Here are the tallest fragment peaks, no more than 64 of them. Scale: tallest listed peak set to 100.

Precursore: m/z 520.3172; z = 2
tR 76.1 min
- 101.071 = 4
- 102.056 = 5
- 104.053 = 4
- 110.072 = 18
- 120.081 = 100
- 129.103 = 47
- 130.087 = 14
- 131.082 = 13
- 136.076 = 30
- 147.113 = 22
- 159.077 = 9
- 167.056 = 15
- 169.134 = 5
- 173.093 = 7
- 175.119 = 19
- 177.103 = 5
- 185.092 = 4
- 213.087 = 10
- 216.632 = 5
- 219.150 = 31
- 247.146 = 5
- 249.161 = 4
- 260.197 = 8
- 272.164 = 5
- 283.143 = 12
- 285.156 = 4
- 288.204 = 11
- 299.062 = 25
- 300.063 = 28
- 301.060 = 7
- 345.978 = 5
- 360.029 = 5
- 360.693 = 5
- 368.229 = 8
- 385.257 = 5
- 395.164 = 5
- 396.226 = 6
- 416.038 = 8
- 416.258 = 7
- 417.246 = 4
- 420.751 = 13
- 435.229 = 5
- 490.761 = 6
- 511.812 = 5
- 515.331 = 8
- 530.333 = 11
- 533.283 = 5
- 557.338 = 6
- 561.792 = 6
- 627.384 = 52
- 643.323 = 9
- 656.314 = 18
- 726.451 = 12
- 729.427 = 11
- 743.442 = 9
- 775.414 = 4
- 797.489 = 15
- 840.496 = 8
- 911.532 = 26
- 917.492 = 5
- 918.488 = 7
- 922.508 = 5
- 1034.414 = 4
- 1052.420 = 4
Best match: KNGIPLELR (prob. 99%)
Monoisotopic mass: 1038.6186 Da; Precursor mass error: +1.2 ppm; Matched intensity: 21%; Backbone bonds with an ion: 7 of 8; Observed mass: 1038.620 Da; Residues the ladder does not order: G3-I4
Marked peaks: immonium E (102.056); y1 (175.119); b3-NH3 (283.143); int NGI (285.156); y2 (288.204); b4-NH3 (396.226); y3 (417.246); y4 (530.333); y5 (627.384); y7 (797.489); y8 (911.532)

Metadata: In terms of species, the sample is from Homo sapiens. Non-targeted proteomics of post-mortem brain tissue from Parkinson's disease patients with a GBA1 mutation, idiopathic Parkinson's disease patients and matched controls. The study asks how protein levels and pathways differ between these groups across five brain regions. Sample details: material: brain tissue; clinical group: idiopathic Parkinson's disease. The protease used was trypsin. Data were collected with HCD fragmentation on Q Exactive HF.